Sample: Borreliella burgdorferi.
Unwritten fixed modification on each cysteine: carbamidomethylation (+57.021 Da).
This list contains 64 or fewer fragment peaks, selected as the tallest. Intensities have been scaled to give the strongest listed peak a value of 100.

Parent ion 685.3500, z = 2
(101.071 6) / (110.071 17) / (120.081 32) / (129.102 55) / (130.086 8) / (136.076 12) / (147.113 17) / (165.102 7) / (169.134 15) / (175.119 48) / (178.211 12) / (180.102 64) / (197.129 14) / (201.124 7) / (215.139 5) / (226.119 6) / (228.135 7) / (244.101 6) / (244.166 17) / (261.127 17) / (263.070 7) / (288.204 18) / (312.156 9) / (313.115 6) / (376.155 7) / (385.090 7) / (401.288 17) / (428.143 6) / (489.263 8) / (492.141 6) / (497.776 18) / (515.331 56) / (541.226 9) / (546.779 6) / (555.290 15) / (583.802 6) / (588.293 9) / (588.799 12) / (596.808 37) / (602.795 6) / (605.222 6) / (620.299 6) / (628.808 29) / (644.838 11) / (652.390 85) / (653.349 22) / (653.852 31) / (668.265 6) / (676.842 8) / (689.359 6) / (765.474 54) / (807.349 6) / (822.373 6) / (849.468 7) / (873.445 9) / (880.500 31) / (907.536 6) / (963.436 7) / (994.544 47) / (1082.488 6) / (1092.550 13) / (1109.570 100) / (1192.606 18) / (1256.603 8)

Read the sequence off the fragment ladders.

The precursor at m/z 685.3500 with charge 2+ has a neutral mass of 1368.685 Da.

y series read C-terminus first; origin at water plus a proton (19.018):
y1 175.119: +156.101 = R
y2 288.204: +113.085 = L/I
y3 401.288: +113.084 = L/I
y4 515.331: +114.043 = N
y5 652.390: +137.059 = H
y6 765.474: +113.084 = L/I
y7 880.500: +115.026 = D
y8 994.544: +114.044 = N
y9 1109.570: +115.026 = D
y10 1256.603: +147.033 = M(+15.99)
From the final y ion to the whole peptide (MH+): 113.09 = L/I

From a start of one proton (1.007), the b ions read from the N-terminal end:
b2 261.127: +260.120 = possibly L/I + M(+15.99), or P + Y (order not shown)
b3 376.155: +115.028 = D
b5 605.222: +229.067 = possibly D + N (order not shown)
b 1082.488: +477.266 = a gap (residues unknown)
Last b ion to MH+ minus water: 269.19 = possibly L/I + R (order not shown)

IM[Oxidation]DNDLHNILR, calculated mass 1368.682 Da, is the peptide that was matched. The steps do not tell L from I, so the letters chosen there are not shown by the ladders.

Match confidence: 99%
Peaks accounted for: {"110.071": "imm H", "175.119": "y1", "197.129": "b2-CH4SO", "228.135": "int NI", "261.127": "b2", "263.070": "int M[Oxidation]D", "288.204": "y2", "312.156": "b3-CH4SO", "376.155": "b3", "401.288": "y3", "489.263": "y8-NH3++", "492.141": "int M[Oxidation]DND", "497.776": "y8++", "515.331": "y4", "541.226": "b5-CH4SO", "546.779": "y9-NH3++", "555.290": "y9++", "596.808": "y10-CH4SO++", "605.222": "b5", "620.299": "y10-NH3++", "628.808": "y10++", "652.390": "y5", "653.349": "precursor-CH4SO++", "653.852": "precursor-CH4SO++ isotope", "676.842": "precursor-NH3++", "765.474": "y6", "880.500": "y7", "994.544": "y8", "1082.488": "b9", "1092.550": "y9-NH3", "1109.570": "y9", "1192.606": "y10-CH4SO", "1256.603": "y10"}